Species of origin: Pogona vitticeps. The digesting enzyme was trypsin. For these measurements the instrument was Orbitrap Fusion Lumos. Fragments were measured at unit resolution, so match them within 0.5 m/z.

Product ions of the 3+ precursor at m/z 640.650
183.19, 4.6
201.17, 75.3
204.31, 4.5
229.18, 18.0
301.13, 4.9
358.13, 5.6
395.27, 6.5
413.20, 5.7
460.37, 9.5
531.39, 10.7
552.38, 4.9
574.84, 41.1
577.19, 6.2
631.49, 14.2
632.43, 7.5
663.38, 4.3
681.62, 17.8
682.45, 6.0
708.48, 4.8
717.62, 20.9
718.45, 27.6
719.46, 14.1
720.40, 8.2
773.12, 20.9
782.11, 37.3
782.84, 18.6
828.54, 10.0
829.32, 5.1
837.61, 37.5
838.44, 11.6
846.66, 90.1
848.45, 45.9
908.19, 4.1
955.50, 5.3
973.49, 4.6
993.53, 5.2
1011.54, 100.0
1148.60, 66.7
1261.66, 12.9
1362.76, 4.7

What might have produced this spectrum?
DLEEATLHYESTAATLR (prob. 0.99)

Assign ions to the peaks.
201.17 a2, 229.18 b2, 358.13 b3, 460.37 y4, 531.39 y5, 574.84 y10²⁺, 631.49 y11²⁺, 681.62 y12²⁺, 708.48 y13-H2O²⁺, 717.62 y13²⁺, 719.46 y7, 720.40 y7+i, 773.12 y14-H2O²⁺, 782.11 y14²⁺, 837.61 y15-H2O²⁺, 846.66 y15²⁺, 848.45 y8, 993.53 y9-H2O, 1011.54 y9, 1148.60 y10, 1261.66 y11, 1362.76 y12

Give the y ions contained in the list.
y4, y5, y7, y8, y9, y10, y11, y12, y13, y14 and y15.